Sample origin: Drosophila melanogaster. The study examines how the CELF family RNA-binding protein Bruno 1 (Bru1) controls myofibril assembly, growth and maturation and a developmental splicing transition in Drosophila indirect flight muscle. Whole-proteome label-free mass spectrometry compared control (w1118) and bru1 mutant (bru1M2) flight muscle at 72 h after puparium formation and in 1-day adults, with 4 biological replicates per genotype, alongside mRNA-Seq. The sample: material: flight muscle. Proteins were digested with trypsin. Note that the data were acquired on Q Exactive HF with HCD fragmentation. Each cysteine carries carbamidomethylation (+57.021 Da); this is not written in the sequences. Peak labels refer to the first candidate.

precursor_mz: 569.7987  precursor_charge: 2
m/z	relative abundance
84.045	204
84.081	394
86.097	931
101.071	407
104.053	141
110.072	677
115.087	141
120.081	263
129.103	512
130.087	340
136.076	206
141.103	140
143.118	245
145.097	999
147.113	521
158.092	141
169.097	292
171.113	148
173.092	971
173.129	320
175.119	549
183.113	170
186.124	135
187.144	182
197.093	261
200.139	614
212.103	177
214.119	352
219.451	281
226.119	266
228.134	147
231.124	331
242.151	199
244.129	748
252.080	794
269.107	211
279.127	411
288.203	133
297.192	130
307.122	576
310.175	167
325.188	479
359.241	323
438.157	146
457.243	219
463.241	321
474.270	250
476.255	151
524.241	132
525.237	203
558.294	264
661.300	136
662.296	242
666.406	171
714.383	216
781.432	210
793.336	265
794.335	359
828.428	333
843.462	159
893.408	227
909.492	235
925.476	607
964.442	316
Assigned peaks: K-NH3 immonium = 84.081; F immonium = 120.081; y1-H2O = 129.103; y1-NH3 = 130.087; Y immonium = 136.076; y1 = 147.113; a2 = 186.124; b2-NH3 = 197.093; b2 = 214.119; y2 = 310.175; y3 = 457.243; y8++ = 463.241; y4 = 558.294; y6 = 714.383; y7 = 828.428; y8 = 925.476
Putative IDs: {"VNPNGVTFYK": "firm"}
PTMs: none
Monoisotopic mass: 1137.5819 Da
Share of listed intensity explained: 25%
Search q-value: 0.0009
Source protein: Alpha-galactosidase (CT24026, Q7K127)
Residues: 404-413
Observed mass: 1137.583 Da